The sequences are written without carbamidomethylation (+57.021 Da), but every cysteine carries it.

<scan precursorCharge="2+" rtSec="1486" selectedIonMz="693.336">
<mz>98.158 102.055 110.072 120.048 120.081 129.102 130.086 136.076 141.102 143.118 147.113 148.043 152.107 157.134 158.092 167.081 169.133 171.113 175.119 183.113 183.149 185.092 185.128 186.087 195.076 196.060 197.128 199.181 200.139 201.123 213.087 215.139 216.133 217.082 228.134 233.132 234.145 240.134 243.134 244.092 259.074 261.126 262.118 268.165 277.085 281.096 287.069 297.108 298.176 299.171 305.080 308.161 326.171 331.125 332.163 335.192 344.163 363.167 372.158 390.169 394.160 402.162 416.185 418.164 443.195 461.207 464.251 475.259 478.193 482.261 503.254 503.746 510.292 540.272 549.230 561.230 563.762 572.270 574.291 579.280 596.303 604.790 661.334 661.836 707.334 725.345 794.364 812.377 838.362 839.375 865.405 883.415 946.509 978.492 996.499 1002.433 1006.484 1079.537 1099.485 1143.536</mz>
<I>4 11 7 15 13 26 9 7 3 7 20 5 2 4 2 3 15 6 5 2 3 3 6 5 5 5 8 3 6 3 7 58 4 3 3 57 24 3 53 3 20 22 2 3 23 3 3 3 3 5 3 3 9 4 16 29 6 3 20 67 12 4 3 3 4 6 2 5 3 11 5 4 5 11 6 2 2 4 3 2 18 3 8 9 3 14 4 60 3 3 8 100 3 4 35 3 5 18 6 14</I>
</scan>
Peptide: LEM[Oxidation]IASENFTSK
ID confidence: 99%
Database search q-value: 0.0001
Source protein: Serine hydroxymethyltransferase (glyA, F4LR98)
Residues: 26-37
Taxon: Tepidanaerobacter acetatoxydans
Precursor neutral mass: 1384.657 Da
Order taken from the database: L1-E2
Assigned peaks: 147.113 is y1 +K, 234.145 is y2 +S, 335.192 is y3 +T, 482.261 is y4 +F, 596.303 is y5 +N, 725.345 is y6 +E, 812.377 is y7 +S, 883.415 is y8 +A, 996.499 is y9 +I, 1143.536 is y10 +M[Oxidation], 572.270 is y10^2, 243.134 is b2 +LE, 390.169 is b3 +M[Oxidation], 503.254 is b4 +I, 574.291 is b5 +A, 129.102 is y1-H2O, 130.086 is y1-NH3, 216.133 is y2-H2O, 464.251 is y4-H2O, 579.280 is y5-NH3, 707.334 is y6-H2O, 794.364 is y7-H2O, 865.405 is y8-H2O, 978.492 is y9-H2O, 1079.537 is y10-CH4SO, 540.272 is y10-CH4SO^2, 563.762 is y10-NH3^2, 326.171 is b3-CH4SO, 372.158 is b3-H2O, 510.292 is b5-CH4SO, 215.139 is a2, 475.259 is a4, 661.334 is precursor-CH4SO^2, 157.134 is internal IA-CO, 185.128 is internal IA, 217.082 is internal SE, 233.132 is internal M[Oxidation]I-CO, 244.092 is internal EN, 259.074 is internal EM[Oxidation]-H2O, 261.126 is internal M[Oxidation]I, 262.118 is internal NF, 277.085 is internal EM[Oxidation], 331.125 is internal SEN, 332.163 is internal M[Oxidation]IA, 363.167 is internal NFT, 402.162 is internal ASEN, 461.207 is internal EM[Oxidation]IA, 478.193 is internal SENF, 102.055 is imm. E, 120.081 is imm. F, 661.836 is precursor-CH4SO^2+i

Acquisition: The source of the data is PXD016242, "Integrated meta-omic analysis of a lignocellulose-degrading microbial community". Conditions of this sample: organism: SEM1b microbial consortium (Ruminiclostridium thermocellum, Coprothermobacter proteolyticus, Methanothermobacter thermautotrophicus and others); material: cells from culture; medium: spruce cellulose medium; time: 23 h. The sample was digested using trypsin. Spectra from Q Exactive, fragmentation method HCD.